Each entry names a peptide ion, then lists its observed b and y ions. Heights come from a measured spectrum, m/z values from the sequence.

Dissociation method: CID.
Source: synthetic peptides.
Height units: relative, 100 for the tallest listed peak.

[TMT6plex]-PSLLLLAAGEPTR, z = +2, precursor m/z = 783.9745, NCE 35
  1392.8300,9 b12
  1240.7260,11 y12
  1194.7295,59 b10
  1153.6940,17 y11
  1065.6869,15 b9
  1040.6099,58 y10
  1008.6655,34 b8
  937.6284,62 b7
  927.5258,63 y9
  866.5912,67 b6
  814.4418,48 y8
  753.5072,100 b5
  701.3577,55 y7
  640.4232,71 b4
  630.3206,32 y6
  620.8666,2 y12^2
  577.3506,2 y11^2
  559.2834,28 y5
  527.3391,39 b3
  502.2620,5 y4
  414.2550,24 b2
  373.2194,44 y3
  315.6639,1 y6^2
  276.1666,1 y2

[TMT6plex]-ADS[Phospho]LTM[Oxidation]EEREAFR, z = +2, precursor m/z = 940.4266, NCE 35
  1705.7341,4 b12
  1579.6459,2 y12
  1487.6287,4 b10
  1464.6189,49 y11
  1358.5861,2 b9
  1297.6205,6 y10
  1202.4850,9 b8
  1184.5365,5 y9
  1083.4888,6 y8
  1073.4424,8 b7
  853.3707,8 b12^2
  807.4108,24 y6
  797.3644,4 b5
  790.3265,9 y12^2
  779.8365,5 b11^2
  744.3180,2 b10^2
  732.8130,8 y11^2
  696.3167,3 b4
  679.7967,6 b9^2
  678.3682,17 y5
  649.3139,2 y10^2
  583.2326,1 b3
  522.2671,7 y4
  416.2343,100 b2
  393.2245,9 y3
  322.1874,1 y2
  301.2073,5 b1

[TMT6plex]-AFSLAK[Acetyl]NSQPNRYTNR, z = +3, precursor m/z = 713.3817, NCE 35
  1218.6680,8 b9
  1090.6094,5 b8
  1003.5774,10 b7
  982.5130,100 b15^2
  925.4915,14 b14^2
  920.4697,18 y7
  919.4688,57 y15^2
  889.5345,28 b6
  874.9677,13 b13^2
  845.9346,28 y14^2
  823.4169,1 y6
  802.4186,12 y13^2
  793.4360,22 b12^2
  745.8766,5 y12^2
  719.4290,34 b5
  658.3640,2 b10^2
  648.3918,30 b4
  625.3052,5 y10^2
  568.2838,6 y9^2
  553.2729,13 y4
  545.8083,7 b8^2
  535.3077,17 b3
  524.7678,5 y8^2
  502.2923,3 b7^2
  460.7385,5 y7^2
  448.2757,10 b2
  445.2709,5 b6^2
  412.2121,1 y6^2
  390.2096,4 y3
  355.1906,4 y5^2
  301.2073,12 b1
  289.1619,2 y2

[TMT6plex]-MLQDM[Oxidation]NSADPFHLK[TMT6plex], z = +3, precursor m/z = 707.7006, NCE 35
  1251.5547,55 b9
  985.5668,18 y6
  873.4131,18 b13^2
  870.5399,55 y5
  864.4156,9 b5
  816.8710,18 b12^2
  773.4871,9 y4
  717.3802,36 b4
  626.4187,45 y3
  602.3533,18 b3
  493.2870,18 y6^2
  489.3598,100 y2
  474.2948,9 b2
  435.7736,91 y5^2
  387.2472,9 y4^2
  376.2757,73 y1
  313.7130,64 y3^2

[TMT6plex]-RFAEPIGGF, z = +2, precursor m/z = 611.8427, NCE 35
  1057.5992,8 b8
  1000.5778,10 b7
  943.5563,28 b6
  837.4141,1 y8
  830.4722,3 b5
  733.4194,100 b4
  690.3457,1 y7
  604.3768,20 b3
  533.3397,7 b2
  529.3032,77 b8^2
  500.7925,59 b7^2
  490.2660,72 y5
  472.2818,58 b6^2
  415.7397,58 b5^2
  393.2133,6 y4
  386.2713,12 b1
  367.2133,59 b4^2
  280.1292,9 y3
  223.1077,6 y2

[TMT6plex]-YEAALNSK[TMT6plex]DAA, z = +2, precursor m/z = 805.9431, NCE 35
  1218.6527,8 y10
  1089.6101,15 y9
  1018.5731,12 y8
  978.5094,2 b7
  947.5359,12 y7
  891.4774,7 b6
  834.4518,12 y6
  777.4344,19 b5
  761.4193,32 b10^2
  725.9008,100 b9^2
  720.4089,10 y5
  668.3873,12 b8^2
  664.3503,14 b4
  633.3769,5 y4
  609.8300,1 y10^2
  593.3132,22 b3
  545.3087,2 y9^2
  522.2761,16 b2
  393.2336,6 b1

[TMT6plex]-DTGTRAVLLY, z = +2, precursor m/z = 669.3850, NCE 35
  1156.6887,4 b9
  1043.6046,9 b8
  993.5728,27 y9
  930.5206,5 b7
  892.5251,5 y8
  831.4522,2 b6
  760.4151,3 b5
  734.4559,2 y6
  604.3140,2 b4
  578.8480,39 b9^2
  578.3548,100 y5
  522.3060,58 b8^2
  503.2663,2 b3
  497.2900,2 y9^2
  465.7639,12 b7^2
  446.2448,4 b2
  418.2554,2 y7^2
  416.2297,6 b6^2
  408.2493,12 y3
  380.7112,10 b5^2
  345.1971,19 b1
  295.1652,3 y2